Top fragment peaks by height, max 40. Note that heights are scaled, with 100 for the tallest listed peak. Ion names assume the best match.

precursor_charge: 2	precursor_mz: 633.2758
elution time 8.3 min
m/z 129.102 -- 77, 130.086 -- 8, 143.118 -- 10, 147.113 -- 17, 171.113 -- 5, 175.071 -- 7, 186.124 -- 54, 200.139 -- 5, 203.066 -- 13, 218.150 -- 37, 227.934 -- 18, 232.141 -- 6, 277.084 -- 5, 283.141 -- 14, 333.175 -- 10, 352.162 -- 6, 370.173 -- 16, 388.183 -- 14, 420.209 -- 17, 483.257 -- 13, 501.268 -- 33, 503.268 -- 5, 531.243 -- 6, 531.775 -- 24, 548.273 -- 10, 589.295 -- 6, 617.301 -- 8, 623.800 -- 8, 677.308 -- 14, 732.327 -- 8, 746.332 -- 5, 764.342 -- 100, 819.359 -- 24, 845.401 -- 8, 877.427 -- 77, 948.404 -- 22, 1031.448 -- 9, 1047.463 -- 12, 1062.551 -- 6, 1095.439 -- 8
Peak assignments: y2+ +GR at 232.141, y5+ +QEQ at 617.301, y6+ +D at 732.327, y7+ +S at 819.359, y8+ +E at 948.404, y9+ +M[+15.9949] at 1095.439, b2+ +AV at 171.113, a2+ at 143.118
Best hit: AVM[+15.9949]ESDQEQGR - fairly confident, 90%
Modifications: oxidation on M3
Bonds covered: 6 of 10
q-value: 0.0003
Likely also present: SDGKISEQSDAK [z=2] - y1+ at 147.113, b2+ at 203.066, y2+ at 218.150, y3+ at 333.175, b4+ at 388.183, y4+ at 420.209, b5+ at 501.268, y5+ at 548.273, y6+ at 677.308, y7+ at 764.342, b8+ at 845.401, y8+ at 877.427, b10+ at 1047.463, y10+ at 1062.551

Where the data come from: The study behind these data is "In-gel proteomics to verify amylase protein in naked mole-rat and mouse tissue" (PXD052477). Species in the dataset: Mus musculus and Heterocephalus glaber. Tissue homogenized in RIPA, SDS-PAGE, gel bands (22-65 kDa) excised, reduced, alkylated, trypsin digested, StageTip cleanup; nanoLC C18 on Orbitrap Exploris 480 with FAIMS (-40/-60 V), DDA top 12. Sample conditions: extract: in-gel tryptic digest. Enzymatic digestion was performed using trypsin. Measured on Orbitrap Exploris 480 (HCD).